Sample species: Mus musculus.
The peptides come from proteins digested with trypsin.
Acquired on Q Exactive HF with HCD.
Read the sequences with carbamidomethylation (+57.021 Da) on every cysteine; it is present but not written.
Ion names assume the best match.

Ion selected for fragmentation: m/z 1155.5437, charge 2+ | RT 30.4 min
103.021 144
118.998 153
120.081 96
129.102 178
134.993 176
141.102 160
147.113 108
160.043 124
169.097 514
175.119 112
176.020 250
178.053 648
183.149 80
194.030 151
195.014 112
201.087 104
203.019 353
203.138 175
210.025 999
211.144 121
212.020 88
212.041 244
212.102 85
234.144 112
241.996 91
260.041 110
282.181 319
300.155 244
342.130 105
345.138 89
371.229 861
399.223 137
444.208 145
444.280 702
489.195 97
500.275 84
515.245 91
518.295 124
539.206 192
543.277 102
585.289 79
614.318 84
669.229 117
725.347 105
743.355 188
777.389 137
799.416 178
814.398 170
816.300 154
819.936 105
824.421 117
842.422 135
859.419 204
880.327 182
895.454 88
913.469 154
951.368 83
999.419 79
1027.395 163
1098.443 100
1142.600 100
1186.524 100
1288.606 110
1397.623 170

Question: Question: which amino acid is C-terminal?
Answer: A, alanine.

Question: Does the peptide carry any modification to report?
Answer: Negative.

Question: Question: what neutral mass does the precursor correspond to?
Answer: Computed: 2309.073 Da. Method: (m/z − 1.00728) × 2.

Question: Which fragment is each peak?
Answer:
y2 +LA: 203.138
y4 +PA: 371.229
y5 +F: 518.295
y8 +PED: 859.419
y11 +PDD: 1186.524
y13 +PN: 1397.623
b2 +AE: 201.087
b3 +V: 300.155
b4 +V: 399.223
b5 +T: 500.275
b7 +QD: 743.355
b8 +V: 842.422
b9 +A: 913.469
b7-18: 725.347
b8-18: 824.421
b9-18: 895.454
int(PAL): 282.181
int(DPE): 342.130
int(TQD): 345.138
int(VTQD): 444.208
int(PEDF): 489.195
int(PNPDD): 539.206
Imm-F: 120.081

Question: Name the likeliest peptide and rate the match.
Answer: AEVVTQDVAPNPDDPEDFPALA, probability 99%

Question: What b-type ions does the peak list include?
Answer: b2, b3, b4, b5, b7, b8 and b9.

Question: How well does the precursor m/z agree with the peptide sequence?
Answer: The error is +1.3 ppm, given a calculated m/z of 1155.5422.